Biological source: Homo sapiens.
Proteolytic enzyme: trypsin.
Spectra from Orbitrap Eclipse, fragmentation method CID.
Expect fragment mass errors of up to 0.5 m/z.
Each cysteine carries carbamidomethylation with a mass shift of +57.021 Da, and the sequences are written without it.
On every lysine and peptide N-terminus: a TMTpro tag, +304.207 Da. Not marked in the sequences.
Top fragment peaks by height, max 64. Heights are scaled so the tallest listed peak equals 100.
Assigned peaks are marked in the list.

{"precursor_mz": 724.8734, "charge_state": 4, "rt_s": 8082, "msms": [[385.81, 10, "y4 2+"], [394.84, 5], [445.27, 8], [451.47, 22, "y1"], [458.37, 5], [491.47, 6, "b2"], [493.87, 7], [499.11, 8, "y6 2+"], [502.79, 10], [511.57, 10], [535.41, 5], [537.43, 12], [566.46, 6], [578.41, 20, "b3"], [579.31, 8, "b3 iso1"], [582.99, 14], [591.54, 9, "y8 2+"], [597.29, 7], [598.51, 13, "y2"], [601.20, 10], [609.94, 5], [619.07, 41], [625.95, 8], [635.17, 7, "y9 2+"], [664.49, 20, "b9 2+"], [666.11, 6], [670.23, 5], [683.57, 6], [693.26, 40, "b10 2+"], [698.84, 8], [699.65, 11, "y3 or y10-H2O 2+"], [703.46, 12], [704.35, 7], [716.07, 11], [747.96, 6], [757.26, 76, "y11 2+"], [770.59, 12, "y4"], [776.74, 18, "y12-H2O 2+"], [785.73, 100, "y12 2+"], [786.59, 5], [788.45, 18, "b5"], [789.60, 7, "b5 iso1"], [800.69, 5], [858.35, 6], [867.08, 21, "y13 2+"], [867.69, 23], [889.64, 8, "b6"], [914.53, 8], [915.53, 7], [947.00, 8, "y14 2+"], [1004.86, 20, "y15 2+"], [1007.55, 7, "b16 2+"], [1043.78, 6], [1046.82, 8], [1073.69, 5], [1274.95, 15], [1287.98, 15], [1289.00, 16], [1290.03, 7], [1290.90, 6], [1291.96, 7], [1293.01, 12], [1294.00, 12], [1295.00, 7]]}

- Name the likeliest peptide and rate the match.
  GESPLTDCYGPFSGQLIATM[Oxidation]K, probability 0.99

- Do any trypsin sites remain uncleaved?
  Missed sites: 0.

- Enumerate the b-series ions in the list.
  b2, b3, b5, b6, b9, b10 and b16.